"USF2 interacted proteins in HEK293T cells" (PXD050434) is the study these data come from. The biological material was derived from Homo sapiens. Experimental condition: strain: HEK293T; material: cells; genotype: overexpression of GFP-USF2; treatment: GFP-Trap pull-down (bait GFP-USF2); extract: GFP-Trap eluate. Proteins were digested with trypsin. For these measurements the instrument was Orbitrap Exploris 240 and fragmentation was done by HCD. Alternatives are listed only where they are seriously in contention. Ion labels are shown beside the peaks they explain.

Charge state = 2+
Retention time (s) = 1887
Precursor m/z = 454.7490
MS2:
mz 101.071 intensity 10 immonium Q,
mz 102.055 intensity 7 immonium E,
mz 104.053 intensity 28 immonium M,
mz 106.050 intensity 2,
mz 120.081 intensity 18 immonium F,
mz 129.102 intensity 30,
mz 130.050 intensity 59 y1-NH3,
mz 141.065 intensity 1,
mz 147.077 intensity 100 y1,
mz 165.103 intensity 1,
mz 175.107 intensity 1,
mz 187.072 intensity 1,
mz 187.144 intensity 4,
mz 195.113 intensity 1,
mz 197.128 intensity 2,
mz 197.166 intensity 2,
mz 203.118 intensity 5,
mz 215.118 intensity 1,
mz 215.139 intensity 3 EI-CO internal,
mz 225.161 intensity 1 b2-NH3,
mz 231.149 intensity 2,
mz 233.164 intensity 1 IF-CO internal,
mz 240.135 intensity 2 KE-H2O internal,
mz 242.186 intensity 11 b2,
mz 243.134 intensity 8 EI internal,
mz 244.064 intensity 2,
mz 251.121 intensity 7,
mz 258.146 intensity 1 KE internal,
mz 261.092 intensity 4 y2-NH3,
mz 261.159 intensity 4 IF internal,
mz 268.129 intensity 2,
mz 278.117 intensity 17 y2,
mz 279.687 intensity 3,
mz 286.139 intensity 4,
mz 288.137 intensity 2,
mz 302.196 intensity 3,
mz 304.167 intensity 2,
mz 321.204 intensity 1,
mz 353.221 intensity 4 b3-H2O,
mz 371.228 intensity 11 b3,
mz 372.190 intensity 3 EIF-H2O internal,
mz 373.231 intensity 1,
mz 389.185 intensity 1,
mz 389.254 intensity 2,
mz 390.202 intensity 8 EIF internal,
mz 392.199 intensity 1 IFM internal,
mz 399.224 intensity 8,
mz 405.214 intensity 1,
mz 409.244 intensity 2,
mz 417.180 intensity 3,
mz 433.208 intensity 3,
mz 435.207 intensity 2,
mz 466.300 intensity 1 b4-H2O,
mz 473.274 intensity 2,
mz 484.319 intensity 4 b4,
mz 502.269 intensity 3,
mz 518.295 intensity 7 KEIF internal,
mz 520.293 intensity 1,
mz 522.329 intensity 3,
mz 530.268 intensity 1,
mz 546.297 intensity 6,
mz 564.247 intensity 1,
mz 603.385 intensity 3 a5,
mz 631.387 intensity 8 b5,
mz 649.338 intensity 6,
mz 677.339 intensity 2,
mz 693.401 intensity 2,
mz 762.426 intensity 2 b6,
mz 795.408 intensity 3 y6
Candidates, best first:
#1 LKEIFMQ 0.98
Modifications: none; Calculated monoisotopic mass: 907.4837 Da; Cleavages seen: 6 of 6; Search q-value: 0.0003; From protein: Myosin-10 (MYH10, P35580); Position in protein: 1851-1857; Organism: Homo sapiens